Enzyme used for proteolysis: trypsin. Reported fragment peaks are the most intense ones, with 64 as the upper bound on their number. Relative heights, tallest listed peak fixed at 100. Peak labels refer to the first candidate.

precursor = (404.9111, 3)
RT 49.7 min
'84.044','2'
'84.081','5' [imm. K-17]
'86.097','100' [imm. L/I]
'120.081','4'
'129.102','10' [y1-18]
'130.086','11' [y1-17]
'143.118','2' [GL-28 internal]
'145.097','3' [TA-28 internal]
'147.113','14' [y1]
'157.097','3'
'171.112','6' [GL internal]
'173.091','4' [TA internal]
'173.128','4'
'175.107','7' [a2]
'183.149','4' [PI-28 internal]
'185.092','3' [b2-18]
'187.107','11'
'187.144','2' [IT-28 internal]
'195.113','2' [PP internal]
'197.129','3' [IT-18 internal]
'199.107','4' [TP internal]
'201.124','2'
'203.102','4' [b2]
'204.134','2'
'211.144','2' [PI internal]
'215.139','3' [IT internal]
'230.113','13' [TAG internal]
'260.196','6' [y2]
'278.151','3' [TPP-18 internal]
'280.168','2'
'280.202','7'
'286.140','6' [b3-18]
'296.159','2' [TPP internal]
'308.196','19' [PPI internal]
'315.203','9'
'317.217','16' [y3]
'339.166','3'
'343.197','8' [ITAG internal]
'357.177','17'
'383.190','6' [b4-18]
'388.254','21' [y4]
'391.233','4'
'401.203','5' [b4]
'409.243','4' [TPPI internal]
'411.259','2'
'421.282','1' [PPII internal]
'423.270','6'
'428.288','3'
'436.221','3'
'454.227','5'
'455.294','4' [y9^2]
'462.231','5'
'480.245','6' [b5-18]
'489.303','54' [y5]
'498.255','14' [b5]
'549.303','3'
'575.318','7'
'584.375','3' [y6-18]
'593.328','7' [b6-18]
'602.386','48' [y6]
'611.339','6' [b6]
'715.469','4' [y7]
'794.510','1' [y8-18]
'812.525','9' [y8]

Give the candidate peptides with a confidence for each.
TTTPPIITAGLK [99%]

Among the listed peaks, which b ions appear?
b2, b4, b5 and b6.